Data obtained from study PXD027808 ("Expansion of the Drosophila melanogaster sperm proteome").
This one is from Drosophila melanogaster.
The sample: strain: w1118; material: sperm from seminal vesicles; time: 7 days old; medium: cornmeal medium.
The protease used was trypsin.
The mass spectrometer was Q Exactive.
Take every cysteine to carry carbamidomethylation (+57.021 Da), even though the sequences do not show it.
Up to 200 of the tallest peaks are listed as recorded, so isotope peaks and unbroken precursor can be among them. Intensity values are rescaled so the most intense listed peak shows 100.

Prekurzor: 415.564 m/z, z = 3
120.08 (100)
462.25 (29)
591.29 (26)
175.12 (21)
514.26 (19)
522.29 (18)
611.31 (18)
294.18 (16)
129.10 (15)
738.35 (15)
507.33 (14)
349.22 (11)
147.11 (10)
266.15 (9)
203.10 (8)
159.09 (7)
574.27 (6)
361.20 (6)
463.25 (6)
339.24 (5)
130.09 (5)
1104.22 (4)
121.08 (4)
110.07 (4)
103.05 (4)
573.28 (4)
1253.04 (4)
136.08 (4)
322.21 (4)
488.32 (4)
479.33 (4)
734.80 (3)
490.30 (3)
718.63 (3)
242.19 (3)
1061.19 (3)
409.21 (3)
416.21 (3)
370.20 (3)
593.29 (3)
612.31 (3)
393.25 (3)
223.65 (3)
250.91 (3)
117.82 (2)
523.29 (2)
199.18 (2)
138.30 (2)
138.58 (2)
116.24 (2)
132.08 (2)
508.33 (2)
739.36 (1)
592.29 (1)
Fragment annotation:
175.12	y1 +R
361.20	y2 +W
462.25	y3 +T
591.29	y4 +E
738.35	y5 +F
242.19	b2 +KL
339.24	b3 +P
507.33	b5 +PA
573.28	y4-18
322.21	b3-17
490.30	b5-17
479.33	a5
266.15	int. PPA
120.08	Imm-F
159.09	Imm-W
121.08	Imm-F iso1
508.33	b5 iso1
592.29	y4 iso1
739.36	y5 iso1
Proposed peptide: KLPPAFETWR - 99%
Modified residues: none
Calculated mass: 1243.6713 Da
Matched intensity: 56%
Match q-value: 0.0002
Residues the ladder does not order: K1-L2, P4-A5